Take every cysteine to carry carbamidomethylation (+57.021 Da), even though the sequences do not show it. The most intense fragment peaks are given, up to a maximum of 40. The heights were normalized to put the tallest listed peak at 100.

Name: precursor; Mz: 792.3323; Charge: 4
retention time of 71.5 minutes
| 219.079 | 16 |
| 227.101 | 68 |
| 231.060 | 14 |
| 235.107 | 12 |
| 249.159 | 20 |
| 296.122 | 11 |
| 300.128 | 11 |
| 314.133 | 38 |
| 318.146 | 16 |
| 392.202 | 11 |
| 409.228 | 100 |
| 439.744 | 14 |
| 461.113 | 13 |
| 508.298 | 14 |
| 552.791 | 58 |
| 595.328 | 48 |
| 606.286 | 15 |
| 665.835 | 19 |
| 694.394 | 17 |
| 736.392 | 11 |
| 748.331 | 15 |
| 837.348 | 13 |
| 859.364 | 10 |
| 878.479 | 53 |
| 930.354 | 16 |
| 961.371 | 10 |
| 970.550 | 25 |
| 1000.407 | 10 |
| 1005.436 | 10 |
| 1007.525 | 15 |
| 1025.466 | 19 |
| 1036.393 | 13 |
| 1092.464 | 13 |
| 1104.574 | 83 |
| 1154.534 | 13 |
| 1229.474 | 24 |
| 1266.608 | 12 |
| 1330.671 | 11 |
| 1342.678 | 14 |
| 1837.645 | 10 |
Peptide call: ANNPDHSTYNDFDDDDPEPESPVSVPHR
Match probability: 0.90
Mods: none
Precursor mass error: -5.8 ppm
Explained intensity: 70%
Bond coverage: 12 of 27
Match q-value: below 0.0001
From protein: Mitogen-activated protein kinase kinase kinase kinase (MAP4K3, A0A671WZI9)
Residues: 290-317
Neutral mass: 3165.300 Da
Residues whose order the peaks leave open: A1-N3, P4-T8, N10-D11, F12-D16, P17-E18, S21-P22, P26-R28
Assigned peaks:
| 219.079 | 16 | ?
| 227.101 | 68 | PE internal
| 231.060 | 14 | DD internal
| 235.107 | 12 | ?
| 249.159 | 20 | ?
| 296.122 | 11 | PES-H2O internal
| 300.128 | 11 | b3
| 314.133 | 38 | PES internal
| 318.146 | 16 | ?
| 392.202 | 11 | y3-NH3
| 409.228 | 100 | y3
| 439.744 | 14 | y8^2
| 461.113 | 13 | DDDD internal
| 508.298 | 14 | y4
| 552.791 | 58 | y10^2
| 595.328 | 48 | y5
| 606.286 | 15 | ?
| 665.835 | 19 | y12^2
| 694.394 | 17 | y6
| 736.392 | 11 | ?
| 748.331 | 15 | ?
| 837.348 | 13 | b8
| 859.364 | 10 | ?
| 878.479 | 53 | y8
| 930.354 | 16 | ?
| 961.371 | 10 | ?
| 970.550 | 25 | ?
| 1000.407 | 10 | b9
| 1005.436 | 10 | ?
| 1007.525 | 15 | y9
| 1025.466 | 19 | ?
| 1036.393 | 13 | ?
| 1092.464 | 13 | ?
| 1104.574 | 83 | y10
| 1154.534 | 13 | ?
| 1229.474 | 24 | b11
| 1266.608 | 12 | ?
| 1330.671 | 11 | y12
| 1342.678 | 14 | ?
| 1837.645 | 10 | ?
Likely also present: LYGSAGGPPPEGAESEQDEKDEL, charge 3, m/z 792.35; its peaks: 606.286 b7, 748.331 y6, 1005.436 y8, 1092.464 y9

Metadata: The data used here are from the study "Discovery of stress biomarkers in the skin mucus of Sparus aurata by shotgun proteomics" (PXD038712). The material is from Sparus aurata. Conditions of this sample: material: skin mucus; treatment: hypoxia. The enzyme used for digestion was trypsin. The mass spectrometer used for acquisition was Q Exactive.